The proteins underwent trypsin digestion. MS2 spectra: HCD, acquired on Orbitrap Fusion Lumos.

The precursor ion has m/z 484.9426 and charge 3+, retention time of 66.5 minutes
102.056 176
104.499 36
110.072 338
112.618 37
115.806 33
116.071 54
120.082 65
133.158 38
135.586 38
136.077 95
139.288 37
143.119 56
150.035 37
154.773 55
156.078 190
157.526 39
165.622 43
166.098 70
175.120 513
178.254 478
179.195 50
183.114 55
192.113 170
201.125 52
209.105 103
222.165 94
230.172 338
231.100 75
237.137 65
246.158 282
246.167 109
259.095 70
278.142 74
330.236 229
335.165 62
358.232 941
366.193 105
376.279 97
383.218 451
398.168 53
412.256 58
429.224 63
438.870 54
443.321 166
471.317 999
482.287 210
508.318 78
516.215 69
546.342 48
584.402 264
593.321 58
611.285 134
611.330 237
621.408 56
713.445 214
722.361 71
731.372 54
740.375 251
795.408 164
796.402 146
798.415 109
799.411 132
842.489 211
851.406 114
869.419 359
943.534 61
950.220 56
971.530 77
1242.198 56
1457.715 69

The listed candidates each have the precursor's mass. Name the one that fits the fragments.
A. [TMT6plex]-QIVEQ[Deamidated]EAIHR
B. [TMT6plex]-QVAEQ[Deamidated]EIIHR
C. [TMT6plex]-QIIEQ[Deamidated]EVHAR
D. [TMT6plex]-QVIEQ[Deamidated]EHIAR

Answer: C

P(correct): 99%
Peak annotations: 102.056 = immonium E; 110.072 = immonium H; 175.120 = y1; 192.113 = y3^2+; 209.105 = internal-HA; 230.172 = tag ion; 231.100 = internal-EQ[Deamidated]-28; 237.137 = internal-VH; 246.158 = y2; 259.095 = internal-EQ[Deamidated]; 330.236 = a1; 358.232 = b1; 366.193 = y3-17; 383.218 = y3; 443.321 = a2; 471.317 = b2; 482.287 = y4; 584.402 = b3; 593.321 = y5-18; 611.330 = y5; 713.445 = b4; 722.361 = y6-18; 740.375 = y6; 842.489 = b5; 851.406 = y7-18; 869.419 = y7; 943.534 = a6; 971.530 = b6